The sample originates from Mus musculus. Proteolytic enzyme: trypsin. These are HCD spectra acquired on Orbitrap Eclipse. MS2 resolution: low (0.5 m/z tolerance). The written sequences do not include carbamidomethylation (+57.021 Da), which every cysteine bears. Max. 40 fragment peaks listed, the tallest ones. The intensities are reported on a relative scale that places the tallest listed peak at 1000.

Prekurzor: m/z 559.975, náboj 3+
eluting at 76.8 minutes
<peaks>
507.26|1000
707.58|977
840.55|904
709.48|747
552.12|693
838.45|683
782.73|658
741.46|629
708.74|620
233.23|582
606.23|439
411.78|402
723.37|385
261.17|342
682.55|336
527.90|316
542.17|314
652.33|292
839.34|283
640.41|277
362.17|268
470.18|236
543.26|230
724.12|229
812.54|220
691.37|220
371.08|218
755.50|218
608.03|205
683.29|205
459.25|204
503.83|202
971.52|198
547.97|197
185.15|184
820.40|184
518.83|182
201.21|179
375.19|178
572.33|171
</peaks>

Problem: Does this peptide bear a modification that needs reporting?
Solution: None to report.

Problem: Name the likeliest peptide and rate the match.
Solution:
1) RALELGTVMTVFNAR (near certain, 99%)

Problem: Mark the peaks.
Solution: 507.26 is y4, 707.58 is y6, 840.55 is b8, 838.45 is y7, 741.46 is b7, 606.23 is y5, 527.90 is b10-H2O^2, 839.34 is y7+i, 640.41 is b6, 362.17 is b7-H2O^2, 470.18 is b4, 371.08 is b7^2, 971.52 is b9, 820.40 is y7-H2O